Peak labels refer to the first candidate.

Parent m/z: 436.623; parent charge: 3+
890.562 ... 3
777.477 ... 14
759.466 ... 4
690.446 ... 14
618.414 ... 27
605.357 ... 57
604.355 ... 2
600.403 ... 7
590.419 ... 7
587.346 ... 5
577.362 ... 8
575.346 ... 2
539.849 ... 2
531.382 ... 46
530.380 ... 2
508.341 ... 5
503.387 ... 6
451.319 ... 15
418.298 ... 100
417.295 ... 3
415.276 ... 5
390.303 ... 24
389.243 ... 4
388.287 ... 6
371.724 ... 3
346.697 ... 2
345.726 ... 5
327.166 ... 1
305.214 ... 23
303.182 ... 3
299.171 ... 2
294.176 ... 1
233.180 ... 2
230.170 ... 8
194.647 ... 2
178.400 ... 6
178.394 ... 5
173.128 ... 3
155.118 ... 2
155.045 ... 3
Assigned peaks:
mz,ion
451.319,y1
508.341,y2
577.362,y3
690.446,y4
345.726,y4 2+
777.477,y5
389.243,y5 2+
890.562,y6
418.298,b1
531.382,b2
618.414,b3
759.466,y5-H2O
600.403,b3-H2O
390.303,a1
503.387,a2
590.419,a3
327.166,internal SIS[Dehydrated]G
305.214,whole tag
Peptide call: [TMTpro]-LLSIS[Dehydrated]GK[TMTpro]
Estimated confidence: 0.80
Competing matches: [TMTpro]-LLSLS[Dehydrated]GK[TMTpro] - 0.10; something else - 0.10

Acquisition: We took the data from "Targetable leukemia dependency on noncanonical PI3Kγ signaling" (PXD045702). The sample analysed here came from Homo sapiens. Experimental condition: extract: phosphopeptide enrichment (Fe-NTA). Proteolysis: trypsin. Spectra from Orbitrap Fusion Lumos, fragmentation method HCD.